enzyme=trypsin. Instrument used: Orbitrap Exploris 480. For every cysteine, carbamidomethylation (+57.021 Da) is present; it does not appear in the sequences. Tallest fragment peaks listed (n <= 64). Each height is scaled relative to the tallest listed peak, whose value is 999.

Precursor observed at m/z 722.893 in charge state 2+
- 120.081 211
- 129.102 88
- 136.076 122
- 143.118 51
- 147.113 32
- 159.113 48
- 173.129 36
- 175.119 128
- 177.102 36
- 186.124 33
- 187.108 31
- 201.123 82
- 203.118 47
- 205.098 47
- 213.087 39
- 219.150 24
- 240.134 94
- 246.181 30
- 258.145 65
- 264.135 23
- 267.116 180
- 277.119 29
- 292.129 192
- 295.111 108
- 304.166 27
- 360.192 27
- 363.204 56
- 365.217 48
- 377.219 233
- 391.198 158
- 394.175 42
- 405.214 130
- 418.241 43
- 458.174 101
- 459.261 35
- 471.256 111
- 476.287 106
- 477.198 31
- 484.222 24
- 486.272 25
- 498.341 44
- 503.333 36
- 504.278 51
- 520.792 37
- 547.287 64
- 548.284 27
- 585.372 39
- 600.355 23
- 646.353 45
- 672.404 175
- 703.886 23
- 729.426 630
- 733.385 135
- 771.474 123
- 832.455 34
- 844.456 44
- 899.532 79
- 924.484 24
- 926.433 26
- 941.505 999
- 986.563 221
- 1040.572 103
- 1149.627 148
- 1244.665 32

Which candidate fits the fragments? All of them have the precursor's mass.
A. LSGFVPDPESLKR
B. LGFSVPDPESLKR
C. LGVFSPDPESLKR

Option A: LSGFVPDPESLKR. Counting the matched b and y ions gives 14 for A, 11 for B and 8 for C.

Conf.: very strong
Fragment annotation: F immonium = 120.081; a2 = 173.129; y1 = 175.119; internal GF-CO = 177.102; b2 = 201.123; internal GF = 205.098; internal PD = 213.087; b3-H2O = 240.134; b3 = 258.145; internal SGF = 292.129; internal GFV = 304.166; y6++ = 365.217; a4 = 377.219; internal SGFV = 391.198; b4 = 405.214; y8++ = 471.256; a5 = 476.287; b5-H2O = 486.272; y4 = 503.333; b5 = 504.278; y9++ = 520.792; y6 = 729.426; y7 = 844.456; y8-NH3 = 924.484; y8 = 941.505; y9 = 1040.572; y11 = 1244.665